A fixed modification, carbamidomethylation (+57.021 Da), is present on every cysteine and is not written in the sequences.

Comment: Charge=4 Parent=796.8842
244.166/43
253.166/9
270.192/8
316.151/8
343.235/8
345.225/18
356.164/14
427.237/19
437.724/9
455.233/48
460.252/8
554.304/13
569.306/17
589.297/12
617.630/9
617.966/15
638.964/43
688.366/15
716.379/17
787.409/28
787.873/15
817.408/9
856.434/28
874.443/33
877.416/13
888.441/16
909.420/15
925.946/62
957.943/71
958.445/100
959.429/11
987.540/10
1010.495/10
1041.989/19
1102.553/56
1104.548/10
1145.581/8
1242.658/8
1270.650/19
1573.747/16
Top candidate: LRPSDFASIDPAPPM[+15.9949]PESDKEAEVEDLGR (very strong)
PTMs: oxidation on M15
Elemental formula: C136H214N36O50S
Share of listed intensity explained: 76%
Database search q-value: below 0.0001
Source protein: Deoxyhypusine hydroxylase (LIA1, Q4HZ35)
Residues: 163-191
Measured neutral mass: 3183.508 Da
Residues the ladder does not order: L1-R2, P3-D5, P11-A12, P14-M15, P16-D19, K20-E21, L27-R29
Identified fragments: 345.225 (y3 +LGR), 460.252 (y4 +D), 589.297 (y5 +E), 688.366 (y6 +V), 817.408 (y7 +E), 888.441 (y8 +A), 1145.581 (y10 +KE), 1573.747 (y14), 909.420 (y16^2 +PM[+15.9949]), 957.943 (y17^2 +P), 638.964 (y17^3), 1041.989 (y19^2 +PA), 270.192 (b2 +LR), 569.306 (b5 +PSD), 716.379 (b6 +F), 787.409 (b7 +A), 874.443 (b8 +S), 437.724 (b8^2), 987.540 (b9 +I), 1102.553 (b10 +D), 1270.650 (b12 +PA), 877.416 (y16-CH4SO^2), 925.946 (y17-CH4SO^2), 253.166 (b2-NH3), 856.434 (b8-H2O), 1242.658 (a12), 316.151 (internal SID), 958.445 (y17^2 isotope)

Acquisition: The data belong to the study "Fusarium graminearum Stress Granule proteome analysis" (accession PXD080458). The specimen is from Fusarium graminearum. Sample conditions: extract: stress granule-enriched fraction. Digestion of the proteins employed trypsin. Which instrument? Q Exactive.